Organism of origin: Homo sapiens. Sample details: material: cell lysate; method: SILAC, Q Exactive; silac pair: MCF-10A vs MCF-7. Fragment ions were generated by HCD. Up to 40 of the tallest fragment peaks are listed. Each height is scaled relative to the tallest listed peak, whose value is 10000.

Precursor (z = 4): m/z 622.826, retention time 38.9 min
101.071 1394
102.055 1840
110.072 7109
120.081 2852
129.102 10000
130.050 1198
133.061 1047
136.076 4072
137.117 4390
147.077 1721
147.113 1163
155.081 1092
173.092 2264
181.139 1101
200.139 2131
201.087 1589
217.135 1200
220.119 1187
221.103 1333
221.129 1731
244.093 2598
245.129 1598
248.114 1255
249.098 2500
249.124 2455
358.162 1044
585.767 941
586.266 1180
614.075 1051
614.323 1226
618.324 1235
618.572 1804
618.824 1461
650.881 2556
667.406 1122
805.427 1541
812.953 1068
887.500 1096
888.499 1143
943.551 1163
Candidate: QHKDELNADHPFIYIIRHNK [60%]
Observed mass: 2487.275 Da
Fragment assignments:
101.071: a1+
102.055: imm(E)
110.072: imm(H)
120.081: imm(F)
129.102: y1-H2O+
136.076: imm(Y)
147.113: y1+
248.114: b2-H2O+
249.098: b2-NH3+
358.162: internal-DEL
585.767: b10-H2O++
586.266: b10-NH3++
618.324: precursor-H2O++++
618.572: precursor-NH3++++
618.824: precursor-NH3++++ isotope
650.881: y10++
667.406: y5+
943.551: y7+